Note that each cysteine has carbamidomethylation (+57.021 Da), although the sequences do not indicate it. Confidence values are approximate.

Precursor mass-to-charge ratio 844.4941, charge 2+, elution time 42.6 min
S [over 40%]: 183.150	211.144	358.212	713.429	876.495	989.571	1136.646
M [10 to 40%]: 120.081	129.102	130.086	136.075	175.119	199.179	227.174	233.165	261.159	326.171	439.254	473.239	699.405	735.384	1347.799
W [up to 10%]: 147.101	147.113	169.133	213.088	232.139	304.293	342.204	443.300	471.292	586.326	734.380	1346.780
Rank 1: LLDPLFIYPSAILGR 0.99
Modified residues: none
Monoisotopic mass: 1686.9709 Da
Mass error: +1.6 ppm
Intensity explained: 86%
Observed mass: 1686.974 Da
Fragment matches:
- 175.119: y1
- 232.139: y2
- 713.429: y7
- 876.495: y8
- 989.571: y9
- 1136.646: y10
- 1346.780: y12
- 227.174: b2
- 342.204: b3
- 439.254: b4
- 699.405: b6
- 199.179: a2
- 183.150: internal PL-CO
- 211.144: internal PL
- 213.088: internal DP
- 233.165: internal LF-CO
- 261.159: internal LF
- 326.171: internal LDP
- 358.212: internal PLF
- 471.292: internal PLFI
- 473.239: internal DPLF
- 120.081: imm. F
- 136.075: imm. Y

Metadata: The proteins had been digested by trypsin. The spectra were recorded on Q Exactive.